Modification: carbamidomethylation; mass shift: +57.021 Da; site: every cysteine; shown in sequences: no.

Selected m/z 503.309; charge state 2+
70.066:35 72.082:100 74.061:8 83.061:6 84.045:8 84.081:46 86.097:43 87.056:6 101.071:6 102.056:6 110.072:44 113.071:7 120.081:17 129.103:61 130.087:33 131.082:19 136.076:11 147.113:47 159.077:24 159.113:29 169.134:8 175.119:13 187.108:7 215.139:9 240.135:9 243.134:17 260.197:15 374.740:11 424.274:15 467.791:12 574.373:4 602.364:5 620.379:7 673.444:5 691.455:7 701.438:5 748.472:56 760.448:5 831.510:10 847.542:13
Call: ASVGFK(+42.05)AGVK, probability 0.85
Modifications: trimethylation on K6
Elemental formula: C47H80N12O12
Calculated mass: 1004.6019 Da
Explained intensity: 64%
Observed mass: 1004.603 Da
Residues whose order the peaks leave open: F5-V9
Marked peaks: imm. V (72.082), imm. K-NH3 (84.081), imm. F (120.081), y1-H2O (129.103), y1-NH3 (130.087), a2 (131.082), y1 (147.113), b2 (159.077), internal-SV-CO (159.113), internal-SV (187.108), b3-H2O (240.135), y7(2+) (374.740), y8(2+) (424.274), y9(2+) (467.791), y6 (691.455), y7 (748.472), y8 (847.542)

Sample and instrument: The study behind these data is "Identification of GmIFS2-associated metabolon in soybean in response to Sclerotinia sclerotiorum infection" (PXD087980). The sample was prepared from Glycine max. The sample: strain: Williams 82; material: stem; genotype: GmIFS2-YFP transgenic; treatment: Sclerotinia sclerotiorum infection; extract: anti-GFP co-immunoprecipitation. Digestion enzyme: trypsin. The spectra were recorded on Q Exactive.